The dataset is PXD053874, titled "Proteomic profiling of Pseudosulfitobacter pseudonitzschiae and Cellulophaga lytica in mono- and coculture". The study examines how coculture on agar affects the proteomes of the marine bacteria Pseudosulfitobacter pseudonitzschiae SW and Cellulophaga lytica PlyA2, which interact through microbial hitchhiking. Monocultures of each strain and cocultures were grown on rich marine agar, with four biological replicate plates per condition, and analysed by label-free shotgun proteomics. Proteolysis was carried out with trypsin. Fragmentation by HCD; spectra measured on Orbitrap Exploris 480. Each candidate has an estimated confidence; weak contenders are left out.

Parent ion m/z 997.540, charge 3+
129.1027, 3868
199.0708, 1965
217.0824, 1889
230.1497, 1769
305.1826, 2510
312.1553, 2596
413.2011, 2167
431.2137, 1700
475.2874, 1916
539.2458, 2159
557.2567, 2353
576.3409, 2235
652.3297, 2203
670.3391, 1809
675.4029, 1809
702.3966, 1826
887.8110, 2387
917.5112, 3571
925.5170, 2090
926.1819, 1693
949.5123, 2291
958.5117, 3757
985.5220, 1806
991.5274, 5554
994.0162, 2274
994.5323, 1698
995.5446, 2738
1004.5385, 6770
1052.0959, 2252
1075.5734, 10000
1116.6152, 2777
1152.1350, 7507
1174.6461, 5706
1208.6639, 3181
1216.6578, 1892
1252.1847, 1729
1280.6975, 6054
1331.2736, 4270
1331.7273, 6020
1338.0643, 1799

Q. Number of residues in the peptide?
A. It has 30 residues.

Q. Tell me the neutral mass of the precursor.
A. Mass (neutral) 2989.598 Da, computed as (m/z − 1.00728) × 3.

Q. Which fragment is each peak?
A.
  129.1027 y1-H2O+
  199.0708 b2-H2O+
  217.0824 b2+
  230.1497 int(TK)
  305.1826 y3+
  312.1553 b3-H2O+
  413.2011 b4-H2O+
  431.2137 b4+
  475.2874 y5+
  557.2567 b6-H2O+
  576.3409 y6+
  670.3391 b7-H2O+
  675.4029 y7+
  702.3966 y15++
  887.8110 y27+++
  917.5112 y10+
  925.5170 y28+++
  949.5123 b18-H2O++
  958.5117 b18++
  985.5220 b19-NH3++
  991.5274 p-H2O+++
  995.5446 y20++
  1004.5385 y11+
  1052.0959 y21++
  1075.5734 y12+
  1116.6152 y22++
  1152.1350 y23++
  1174.6461 y13+
  1208.6639 y24++
  1216.6578 b12+
  1252.1847 y25++
  1280.6975 y26++

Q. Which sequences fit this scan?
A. ESLTGSIAEIKSEEITKVASGNAVTGLTGK (firm, 99%)